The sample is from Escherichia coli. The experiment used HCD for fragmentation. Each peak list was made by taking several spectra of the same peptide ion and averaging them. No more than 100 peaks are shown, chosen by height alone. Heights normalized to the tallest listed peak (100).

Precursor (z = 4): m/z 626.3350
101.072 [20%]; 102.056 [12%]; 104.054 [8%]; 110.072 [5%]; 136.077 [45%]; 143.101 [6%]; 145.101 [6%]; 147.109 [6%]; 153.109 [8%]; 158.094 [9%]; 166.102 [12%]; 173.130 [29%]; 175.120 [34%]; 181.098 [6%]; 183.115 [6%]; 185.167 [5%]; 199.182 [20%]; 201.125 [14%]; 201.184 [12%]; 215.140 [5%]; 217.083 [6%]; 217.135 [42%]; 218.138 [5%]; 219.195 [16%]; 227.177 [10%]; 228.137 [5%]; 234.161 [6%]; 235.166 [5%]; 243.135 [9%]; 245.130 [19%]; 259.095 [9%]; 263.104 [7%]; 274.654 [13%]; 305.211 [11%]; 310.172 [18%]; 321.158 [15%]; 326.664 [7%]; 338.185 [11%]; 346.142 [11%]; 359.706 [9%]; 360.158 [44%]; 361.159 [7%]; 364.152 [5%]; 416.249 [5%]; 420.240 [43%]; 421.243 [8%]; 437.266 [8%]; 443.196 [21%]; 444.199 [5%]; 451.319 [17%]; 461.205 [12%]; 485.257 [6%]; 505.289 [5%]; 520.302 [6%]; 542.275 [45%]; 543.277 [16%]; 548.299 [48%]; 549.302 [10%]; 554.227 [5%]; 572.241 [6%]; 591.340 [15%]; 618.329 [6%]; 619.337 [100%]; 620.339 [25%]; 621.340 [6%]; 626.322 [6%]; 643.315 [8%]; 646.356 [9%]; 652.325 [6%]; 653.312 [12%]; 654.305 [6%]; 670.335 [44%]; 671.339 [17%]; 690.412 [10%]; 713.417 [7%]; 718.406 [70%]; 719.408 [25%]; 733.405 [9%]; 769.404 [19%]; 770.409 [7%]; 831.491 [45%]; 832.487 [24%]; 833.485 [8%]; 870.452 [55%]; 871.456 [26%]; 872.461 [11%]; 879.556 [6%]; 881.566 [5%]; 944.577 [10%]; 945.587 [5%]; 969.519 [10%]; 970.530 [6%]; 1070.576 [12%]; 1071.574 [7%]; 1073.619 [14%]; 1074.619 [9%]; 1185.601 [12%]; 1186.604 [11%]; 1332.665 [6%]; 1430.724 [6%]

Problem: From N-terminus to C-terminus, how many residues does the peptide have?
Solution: A total of 19 residues.

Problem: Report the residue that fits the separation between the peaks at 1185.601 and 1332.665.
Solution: Difference 147.064, in line with phenylalanine (F) (residue mass 147.068).

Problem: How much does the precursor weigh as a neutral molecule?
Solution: Result 2501.311 Da; calc: (m/z − 1.00728) × 4.

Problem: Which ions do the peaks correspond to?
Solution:
175.120 → y1
338.185 → y2
485.257 → y3
542.275 → y4
670.335 → y5
769.404 → y6
870.452 → y7
969.519 → y8
1070.576 → y9
1185.601 → y10
1332.665 → y11
420.240 → b1
548.299 → b2
619.337 → b3
718.406 → b4
831.491 → b5
944.577 → b6
1073.619 → b7
158.094 → y1-NH3
321.158 → y2-NH3
653.312 → y5-NH3
520.302 → a2
591.340 → a3
690.412 → a4
173.130 → internal TV-CO
183.115 → internal TV-H2O
199.182 → internal LI-CO
201.125 → internal TV
215.140 → internal IE-CO
217.083 → internal DT
217.135 → internal PF-CO
227.177 → internal LI
228.137 → internal VQ
243.135 → internal IE
245.130 → internal PF
263.104 → internal FD
346.142 → internal FDT-H2O
360.158 → internal PFD
364.152 → internal FDT
461.205 → internal PFDT
101.072 → imm(Q)
102.056 → imm(E)
136.077 → imm(Y)
305.211 → intact tag
218.138 → internal PF-CO M+1
361.159 → internal PFD M+1
421.243 → b1 M+1
543.277 → y4 M+1
549.302 → b2 M+1
620.339 → b3 M+1
621.340 → b3 M+2
654.305 → y5-NH3 M+1
671.339 → y5 M+1
719.408 → b4 M+1
770.409 → y6 M+1
832.487 → b5 M+1
833.485 → b5 M+2
871.456 → y7 M+1
872.461 → y7 M+2
945.587 → b6 M+1
970.530 → y8 M+1
1071.574 → y9 M+1
1074.619 → b7 M+1
1186.604 → y10 M+1

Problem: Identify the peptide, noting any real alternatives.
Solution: [iTRAQ8plex]-DQAVLIEPFDTVTVQGFYR (prob. 99%)

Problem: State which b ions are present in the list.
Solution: b1, b2, b3, b4, b5, b6 and b7.